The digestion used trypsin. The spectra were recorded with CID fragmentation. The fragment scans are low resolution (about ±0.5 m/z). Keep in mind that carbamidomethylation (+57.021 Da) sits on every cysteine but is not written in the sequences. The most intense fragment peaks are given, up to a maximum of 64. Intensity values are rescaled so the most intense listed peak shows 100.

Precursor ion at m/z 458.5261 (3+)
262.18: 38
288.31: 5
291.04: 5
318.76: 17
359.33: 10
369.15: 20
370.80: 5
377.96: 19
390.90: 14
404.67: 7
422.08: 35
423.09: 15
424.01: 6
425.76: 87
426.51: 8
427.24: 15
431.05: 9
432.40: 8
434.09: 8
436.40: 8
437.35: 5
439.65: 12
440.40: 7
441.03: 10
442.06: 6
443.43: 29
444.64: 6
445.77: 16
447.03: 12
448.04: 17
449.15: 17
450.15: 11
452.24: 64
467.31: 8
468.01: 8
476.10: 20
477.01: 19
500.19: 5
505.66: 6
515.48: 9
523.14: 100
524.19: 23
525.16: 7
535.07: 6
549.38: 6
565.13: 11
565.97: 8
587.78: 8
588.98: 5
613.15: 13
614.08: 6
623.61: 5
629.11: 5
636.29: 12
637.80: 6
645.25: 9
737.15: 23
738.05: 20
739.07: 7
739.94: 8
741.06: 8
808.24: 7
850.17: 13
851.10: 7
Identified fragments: {"318.76": "b5^2+", "369.15": "b6^2+", "422.08": "b3", "425.76": "b7^2+", "505.66": "b8^2+", "535.07": "b4", "636.29": "b5", "737.15": "b6", "850.17": "b7", "851.10": "b7 isotope"}
Peptide candidates: {"NCM(+15.99)LTTLCCGK": "45%", "NCM(+15.99)LTTICCGK": "45%"}
Mass alone cannot separate the I and L versions.
Neutral mass: 1372.556 Da